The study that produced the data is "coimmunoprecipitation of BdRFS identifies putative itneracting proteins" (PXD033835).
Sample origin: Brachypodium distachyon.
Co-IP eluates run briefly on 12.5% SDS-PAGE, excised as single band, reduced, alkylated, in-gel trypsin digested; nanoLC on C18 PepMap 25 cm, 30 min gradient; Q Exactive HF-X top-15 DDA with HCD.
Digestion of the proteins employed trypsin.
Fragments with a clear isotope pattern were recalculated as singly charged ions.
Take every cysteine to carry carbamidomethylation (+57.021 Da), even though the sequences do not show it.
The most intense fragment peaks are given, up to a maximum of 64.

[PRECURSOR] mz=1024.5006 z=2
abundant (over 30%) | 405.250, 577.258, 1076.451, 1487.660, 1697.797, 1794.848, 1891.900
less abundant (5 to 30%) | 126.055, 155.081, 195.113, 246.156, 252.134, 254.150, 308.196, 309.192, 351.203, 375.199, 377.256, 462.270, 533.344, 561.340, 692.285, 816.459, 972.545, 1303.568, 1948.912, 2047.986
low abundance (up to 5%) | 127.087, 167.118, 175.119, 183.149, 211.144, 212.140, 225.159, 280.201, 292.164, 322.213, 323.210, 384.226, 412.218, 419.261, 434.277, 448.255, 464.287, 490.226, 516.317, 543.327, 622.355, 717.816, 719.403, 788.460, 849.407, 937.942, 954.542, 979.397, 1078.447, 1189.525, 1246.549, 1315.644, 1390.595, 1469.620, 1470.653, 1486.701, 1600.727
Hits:
1) VGPPPLPSGGLPGTEN[Deamidated]SDEAR (99%)
Formula: C87H138N24O33 | Calculated mass: 2046.9858 Da | Intensity explained: 87% | Bond coverage: 18 of 20 | Source protein: Uncharacterized protein (BRADI_1g25430v3, A0A2K2DL14) | Protein positions: 128-148 | Taxon: Brachypodium distachyon | Stretches of unproven order: G13-E15
Annotation: y19 (1891.900), y15 (1487.660), y18 (1794.848), y10 (1076.451), y5 (577.258), int PPPL (405.250), y17 (1697.797), b6 (561.340), b4 (351.203), a6 (533.344), y3 (375.199), b3 (254.150), y6 (692.285), y2 (246.156), b11 (972.545), int PPL (308.196), y13 (1303.568), int GP (155.081), int PP (195.113), y20 (1948.912), int GPP (252.134), precursor (2047.986), y1 (175.119), int PP-CO (167.118), y14 (1390.595), int PSGGL (412.218), b6-H2O (543.327), y16 (1600.727), int GP-CO (127.087), b5 (448.255), a4 (323.210), int PL-CO (183.149), y19-NH3 2+ (937.942), y12 (1246.549), int PL (211.144), y17 2+ (849.407), y11 (1189.525), y4 (490.226), int PPP (292.164), y9 (979.397), b11-H2O (954.542)